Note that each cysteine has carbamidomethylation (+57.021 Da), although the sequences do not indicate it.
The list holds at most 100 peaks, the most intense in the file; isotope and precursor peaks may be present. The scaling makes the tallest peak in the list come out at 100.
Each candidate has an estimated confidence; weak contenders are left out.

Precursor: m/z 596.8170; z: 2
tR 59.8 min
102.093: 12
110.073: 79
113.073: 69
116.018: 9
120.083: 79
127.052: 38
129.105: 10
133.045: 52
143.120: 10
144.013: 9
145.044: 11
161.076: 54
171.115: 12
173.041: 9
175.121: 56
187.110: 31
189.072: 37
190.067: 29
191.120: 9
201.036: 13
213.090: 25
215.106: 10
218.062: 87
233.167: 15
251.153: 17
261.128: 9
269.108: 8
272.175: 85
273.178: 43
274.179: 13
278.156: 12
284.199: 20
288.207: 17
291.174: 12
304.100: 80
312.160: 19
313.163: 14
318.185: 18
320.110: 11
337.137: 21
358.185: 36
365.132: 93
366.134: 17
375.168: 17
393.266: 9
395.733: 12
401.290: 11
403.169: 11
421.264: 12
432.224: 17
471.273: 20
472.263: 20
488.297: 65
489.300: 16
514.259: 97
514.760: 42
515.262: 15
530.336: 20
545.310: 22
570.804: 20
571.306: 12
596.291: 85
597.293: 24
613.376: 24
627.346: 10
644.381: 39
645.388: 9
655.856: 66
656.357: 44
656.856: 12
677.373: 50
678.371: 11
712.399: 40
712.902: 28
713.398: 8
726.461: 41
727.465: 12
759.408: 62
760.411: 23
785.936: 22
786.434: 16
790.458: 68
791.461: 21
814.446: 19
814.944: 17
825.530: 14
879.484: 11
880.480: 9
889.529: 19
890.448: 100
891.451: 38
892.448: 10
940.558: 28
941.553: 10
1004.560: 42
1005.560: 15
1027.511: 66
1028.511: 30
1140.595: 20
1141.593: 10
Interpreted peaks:
175.121,y1 +R
288.207,y2 +I
401.290,y3 +L
530.336,y4 +E
677.373,y5 +M[Oxidation]
790.458,y6 +L
395.733,y6^2
889.529,y7 +V
1004.560,y8 +D
189.072,b2 +GM
304.100,b3 +D
403.169,b4 +V
613.376,y5-CH4SO
726.461,y6-CH4SO
825.530,y7-CH4SO
940.558,y8-CH4SO
161.076,a2
678.371,y5 isotope
727.465,y6-CH4SO isotope
791.461,y6 isotope
941.553,y8-CH4SO isotope
1005.560,y8 isotope
Candidates, best first:
* GMDVLM[Oxidation]ELIR (confident, 99%)
Modified residues: oxidation on M6; Molecular formula: C50H89N13O16S2; Calculated monoisotopic mass: 1191.5992 Da; Mass error: +17.0 ppm; Cleavages seen: 8 of 9; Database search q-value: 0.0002; Species: Carnobacterium maltaromaticum; Neutral mass: 1191.619 Da; Order not fixed by the main ion series: G1-M2

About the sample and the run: The sample: material: bacterial cells; medium: meat simulation medium; time: exponential growth phase. The peptides result from digestion with trypsin. The fragmentation method was HCD, and the measurements were made on Q Exactive HF-X.